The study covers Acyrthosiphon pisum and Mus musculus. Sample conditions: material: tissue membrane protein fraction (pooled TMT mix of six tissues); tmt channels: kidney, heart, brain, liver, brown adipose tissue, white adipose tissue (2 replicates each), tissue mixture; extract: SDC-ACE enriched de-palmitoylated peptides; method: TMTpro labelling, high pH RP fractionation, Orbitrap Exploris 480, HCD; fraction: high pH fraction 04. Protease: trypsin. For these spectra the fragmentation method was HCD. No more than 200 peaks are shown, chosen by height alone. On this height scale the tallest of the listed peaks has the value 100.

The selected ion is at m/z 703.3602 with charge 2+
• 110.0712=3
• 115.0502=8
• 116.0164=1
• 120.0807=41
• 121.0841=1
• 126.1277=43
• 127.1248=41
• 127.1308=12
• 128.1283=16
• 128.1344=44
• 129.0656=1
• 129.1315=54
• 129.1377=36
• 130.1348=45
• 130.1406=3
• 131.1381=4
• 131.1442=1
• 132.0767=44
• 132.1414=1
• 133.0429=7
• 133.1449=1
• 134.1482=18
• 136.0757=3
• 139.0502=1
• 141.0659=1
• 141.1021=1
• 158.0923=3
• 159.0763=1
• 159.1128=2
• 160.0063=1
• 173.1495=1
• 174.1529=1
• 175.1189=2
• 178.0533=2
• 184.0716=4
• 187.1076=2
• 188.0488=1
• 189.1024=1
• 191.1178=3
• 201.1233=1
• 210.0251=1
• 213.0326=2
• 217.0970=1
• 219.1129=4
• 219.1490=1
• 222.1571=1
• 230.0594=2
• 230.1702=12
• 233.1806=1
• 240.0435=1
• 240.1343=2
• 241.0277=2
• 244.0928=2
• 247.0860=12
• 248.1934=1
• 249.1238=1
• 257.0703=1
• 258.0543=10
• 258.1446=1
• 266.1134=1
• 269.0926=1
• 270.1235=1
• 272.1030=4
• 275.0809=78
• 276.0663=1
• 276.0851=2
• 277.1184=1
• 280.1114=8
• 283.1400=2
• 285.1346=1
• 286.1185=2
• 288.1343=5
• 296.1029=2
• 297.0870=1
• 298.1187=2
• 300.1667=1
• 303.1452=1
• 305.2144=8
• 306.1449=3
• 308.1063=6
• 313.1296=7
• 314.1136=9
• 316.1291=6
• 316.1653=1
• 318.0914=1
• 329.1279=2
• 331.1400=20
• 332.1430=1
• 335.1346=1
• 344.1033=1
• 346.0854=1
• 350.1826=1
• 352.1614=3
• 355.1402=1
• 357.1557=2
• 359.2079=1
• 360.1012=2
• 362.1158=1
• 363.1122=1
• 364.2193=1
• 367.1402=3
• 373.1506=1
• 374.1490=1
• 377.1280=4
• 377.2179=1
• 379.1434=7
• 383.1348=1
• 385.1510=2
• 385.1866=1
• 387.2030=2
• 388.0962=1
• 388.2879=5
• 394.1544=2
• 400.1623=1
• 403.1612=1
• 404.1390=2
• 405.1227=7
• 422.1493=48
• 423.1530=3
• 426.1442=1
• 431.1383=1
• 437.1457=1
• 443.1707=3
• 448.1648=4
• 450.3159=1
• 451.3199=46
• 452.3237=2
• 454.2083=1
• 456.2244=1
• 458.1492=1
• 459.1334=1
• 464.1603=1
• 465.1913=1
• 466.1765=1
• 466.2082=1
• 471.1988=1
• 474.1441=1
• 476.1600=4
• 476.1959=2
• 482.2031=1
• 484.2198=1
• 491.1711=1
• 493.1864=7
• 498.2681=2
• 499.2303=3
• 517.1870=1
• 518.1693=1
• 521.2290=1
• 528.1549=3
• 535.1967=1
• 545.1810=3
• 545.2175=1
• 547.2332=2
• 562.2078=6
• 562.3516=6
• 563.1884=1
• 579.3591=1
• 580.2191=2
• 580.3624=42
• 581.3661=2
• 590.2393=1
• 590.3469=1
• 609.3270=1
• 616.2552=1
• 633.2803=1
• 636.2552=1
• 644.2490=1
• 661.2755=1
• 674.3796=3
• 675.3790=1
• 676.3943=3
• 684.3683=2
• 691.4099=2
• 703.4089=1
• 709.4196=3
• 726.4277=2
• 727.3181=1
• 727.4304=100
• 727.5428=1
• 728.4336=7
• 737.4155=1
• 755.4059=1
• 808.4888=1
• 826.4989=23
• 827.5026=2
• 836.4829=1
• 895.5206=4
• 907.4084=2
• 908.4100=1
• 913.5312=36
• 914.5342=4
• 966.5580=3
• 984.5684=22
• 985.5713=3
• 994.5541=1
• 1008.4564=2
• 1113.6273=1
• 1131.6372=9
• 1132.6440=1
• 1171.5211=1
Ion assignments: imm(F) (120.0807), imm(F) iso1 (121.0841), reporter (126.1277), reporter (127.1248), reporter (127.1308), reporter (128.1283), reporter (128.1344), reporter (129.1315), reporter (129.1377), reporter (130.1348), reporter (130.1406), reporter (131.1381), reporter (131.1442), reporter (132.1414), imm(C(cam)) (133.0429), reporter (133.1449), reporter (134.1482), AS-H2O internal (141.0659), AS internal (159.0763), SV-CO internal (159.1128), SV internal (187.1076), FA-CO internal (191.1178), FA internal (219.1129), ASV-H2O internal (240.1343), a2 (247.0860), FE-CO internal (249.1238), b2-H2O (257.0703), b2-NH3 (258.0543), ASV internal (258.1446), b2 (275.0809), b2 iso1 (276.0851), FE internal (277.1184), C[+57.0215]F-CO internal (280.1114), FAS-H2O internal (288.1343), intact tag (305.2144), FAS internal (306.1449), C[+57.0215]F internal (308.1063), C[+57.0215]FA internal (379.1434), a3 (394.1544), b3-H2O (404.1390), b3-NH3 (405.1227), b3 (422.1493), b3 iso1 (423.1530), y1 (451.3199), y1 iso1 (452.3237), a4 (465.1913), C[+57.0215]FAS internal (466.1765), b4-NH3 (476.1600), b4 (493.1864), b5-H2O (562.2078), y2-H2O (562.3516), b5-NH3 (563.1884), b5 (580.2191), y2 (580.3624), y2 iso1 (581.3661), b6-H2O (661.2755), y3-H2O (709.4196), y3 (727.4304), y3 iso1 (728.4336), y4-H2O (808.4888), y4 (826.4989), y4 iso1 (827.5026), y5-H2O (895.5206), y5 (913.5312), y5 iso1 (914.5342), y6-H2O (966.5580), y6 (984.5684), y6 iso1 (985.5713), y7-H2O (1113.6273), y7 (1131.6372), y7 iso1 (1132.6440)
First choice: NC[+57.0215]FASVFEK[+304.2071]
Probability correct: 99%
Modifications: carbamidomethylation on C2 and a TMTpro tag on K9; Formula: C57[13C]7H97N13[15N]2O18S; Calculated mass: 1404.7032 Da; Explained intensity: 76%; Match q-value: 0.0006; Measured neutral mass: 1404.706 Da